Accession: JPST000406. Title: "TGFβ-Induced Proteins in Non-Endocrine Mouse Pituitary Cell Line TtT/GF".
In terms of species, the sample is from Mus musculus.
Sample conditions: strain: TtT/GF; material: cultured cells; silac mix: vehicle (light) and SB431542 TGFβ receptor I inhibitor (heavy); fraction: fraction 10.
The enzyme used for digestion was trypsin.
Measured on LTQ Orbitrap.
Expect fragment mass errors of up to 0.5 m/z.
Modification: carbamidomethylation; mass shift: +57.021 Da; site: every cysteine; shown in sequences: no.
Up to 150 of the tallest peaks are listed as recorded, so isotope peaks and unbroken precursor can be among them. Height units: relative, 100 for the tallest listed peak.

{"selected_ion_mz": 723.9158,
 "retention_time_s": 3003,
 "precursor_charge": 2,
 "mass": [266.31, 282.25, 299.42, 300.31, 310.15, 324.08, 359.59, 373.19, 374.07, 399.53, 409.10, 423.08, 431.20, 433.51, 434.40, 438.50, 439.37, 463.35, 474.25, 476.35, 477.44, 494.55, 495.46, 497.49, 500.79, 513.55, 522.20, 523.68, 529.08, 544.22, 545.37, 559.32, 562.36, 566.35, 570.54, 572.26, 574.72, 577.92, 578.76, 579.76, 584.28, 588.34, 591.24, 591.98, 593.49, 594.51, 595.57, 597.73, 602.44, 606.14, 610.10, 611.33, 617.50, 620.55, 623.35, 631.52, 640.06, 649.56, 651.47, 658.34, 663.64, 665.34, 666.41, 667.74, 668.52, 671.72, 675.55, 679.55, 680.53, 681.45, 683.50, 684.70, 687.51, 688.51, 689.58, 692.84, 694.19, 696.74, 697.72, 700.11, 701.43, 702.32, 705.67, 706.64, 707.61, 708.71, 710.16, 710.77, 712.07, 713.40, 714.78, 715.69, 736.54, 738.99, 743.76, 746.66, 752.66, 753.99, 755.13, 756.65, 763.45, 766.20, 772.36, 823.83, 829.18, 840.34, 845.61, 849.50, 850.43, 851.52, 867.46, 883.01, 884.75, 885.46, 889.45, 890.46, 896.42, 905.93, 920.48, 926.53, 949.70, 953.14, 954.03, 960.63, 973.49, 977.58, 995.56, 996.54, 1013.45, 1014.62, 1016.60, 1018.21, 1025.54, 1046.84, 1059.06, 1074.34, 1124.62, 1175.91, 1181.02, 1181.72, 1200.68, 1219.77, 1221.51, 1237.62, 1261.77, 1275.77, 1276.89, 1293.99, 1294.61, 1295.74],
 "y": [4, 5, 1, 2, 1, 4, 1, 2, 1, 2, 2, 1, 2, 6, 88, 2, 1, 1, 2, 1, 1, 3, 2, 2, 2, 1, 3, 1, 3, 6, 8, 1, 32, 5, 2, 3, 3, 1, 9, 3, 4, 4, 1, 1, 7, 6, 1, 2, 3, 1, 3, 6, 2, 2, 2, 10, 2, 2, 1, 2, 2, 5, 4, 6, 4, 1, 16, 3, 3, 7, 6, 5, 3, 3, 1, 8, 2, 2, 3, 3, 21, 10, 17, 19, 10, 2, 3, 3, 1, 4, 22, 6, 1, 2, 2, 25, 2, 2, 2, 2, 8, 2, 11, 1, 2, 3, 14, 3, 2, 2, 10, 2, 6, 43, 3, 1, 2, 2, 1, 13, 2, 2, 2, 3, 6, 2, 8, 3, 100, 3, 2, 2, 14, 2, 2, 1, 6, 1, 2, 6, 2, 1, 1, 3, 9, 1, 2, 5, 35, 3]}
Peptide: GDVTTQVALQPALK(+6.02)
Est. probability: 99%
PTMs: a heavy SILAC label on K14
Monoisotopic mass: 1445.8185 Da
Mass error: -1.0 ppm
Explained intensity: 53%
Bond coverage: 7 of 13
From protein: Superoxide dismutase [Mn], mitochondrial (Sod2, P09671)
Residues: 76-89
Taxon: Mus musculus
Stretches of unproven order: G1-Q6, P11-A12
Identified fragments: 266.31 y2, 434.40 y4, 545.37 y5-NH3, 562.36 y5, 584.28 b6-H2O, 602.44 b6, 675.55 y6, 683.50 b7-H2O, 701.43 b7, 702.32 b7 isotope, 714.78 prec-H2O(2+), 746.66 y7, 772.36 b8, 845.61 y8, 867.46 b9-H2O, 885.46 b9, 995.56 b10-H2O, 1013.45 b10, 1014.62 b10 isotope, 1181.72 b12, 1294.61 b13, 1295.74 b13 isotope